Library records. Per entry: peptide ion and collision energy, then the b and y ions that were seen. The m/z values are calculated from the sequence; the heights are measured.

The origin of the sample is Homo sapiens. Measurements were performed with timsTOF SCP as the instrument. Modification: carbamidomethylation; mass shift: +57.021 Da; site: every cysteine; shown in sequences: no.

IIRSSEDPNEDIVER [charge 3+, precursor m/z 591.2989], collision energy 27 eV
-----
227.1754 13 (b(2))
258.6606 36 (y(4)^2)
304.1616 15 (y(2))
383.2765 11 (b(3))
401.2087 60 (b(7)^2)
403.2299 56 (y(3))
449.7351 17 (b(8)^2)
470.3085 16 (b(4))
486.2433 65 (y(8)^2)
506.7565 31 (b(9)^2)
516.3140 54 (y(4))
543.7567 32 (y(9)^2)
557.3406 12 (b(5))
571.2778 36 (b(10)^2)
628.7913 18 (b(11)^2)
631.3409 59 (y(5))
685.3333 11 (b(12)^2)
686.3832 36 (b(6))
760.3835 37 (y(6))
799.3889 49 (b(14)^2)
801.4101 100 (b(7))
829.9026 19 (y(14)^2)
874.4265 19 (y(7))
898.4629 13 (b(8))
971.4792 19 (y(8))
1012.5058 17 (b(9))
-----

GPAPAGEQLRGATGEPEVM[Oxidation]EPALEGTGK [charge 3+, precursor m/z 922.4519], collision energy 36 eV
-----
323.1714 65 (b(4))
451.2299 72 (b(6))
491.2460 78 (y(5))
524.7526 75 (y(10)^2)
580.2726 65 (b(7))
603.8149 70 (b(13)^2)
687.3345 100 (y(13)^2)
696.8469 74 (b(15)^2)
821.4152 41 (b(9))
859.4288 59 (b(18)^2)
997.4678 14 (b(20)^2)
1048.4979 17 (y(10))
1105.5748 15 (b(12))
1392.6866 38 (b(15))
-----

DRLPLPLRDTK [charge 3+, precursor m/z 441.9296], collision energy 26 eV
-----
272.1353 68 (b(2))
365.2163 63 (y(6)^2)
385.2194 100 (b(3))
481.3007 47 (b(8)^2)
482.2722 37 (b(4))
538.8142 77 (b(9)^2)
589.3380 22 (b(10)^2)
595.3562 28 (b(5))
632.3726 29 (y(5))
729.4254 68 (y(6))
805.4930 38 (b(7))
842.5094 29 (y(7))
-----

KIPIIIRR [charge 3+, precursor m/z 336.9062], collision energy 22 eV
-----
279.1977 57 (y(4)^2)
331.2201 25 (y(2))
335.7398 58 (y(5)^2)
384.2661 100 (y(6)^2)
440.8082 30 (y(7)^2)
444.3041 52 (y(3))
557.3882 31 (y(4))
670.4722 29 (y(5))
767.5250 39 (y(6))
-----

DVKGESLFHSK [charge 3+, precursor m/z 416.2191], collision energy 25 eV
-----
234.1448 41 (y(2))
343.1976 18 (b(3))
359.6978 72 (y(6)^2)
371.2037 36 (y(3))
400.2191 77 (b(4))
424.2191 32 (y(7)^2)
452.7298 74 (y(8)^2)
516.7773 50 (y(9)^2)
518.2722 100 (y(4))
529.2617 26 (b(5))
616.2937 53 (b(6))
631.3562 45 (y(5))
718.3882 32 (y(6))
904.4523 26 (y(8))
-----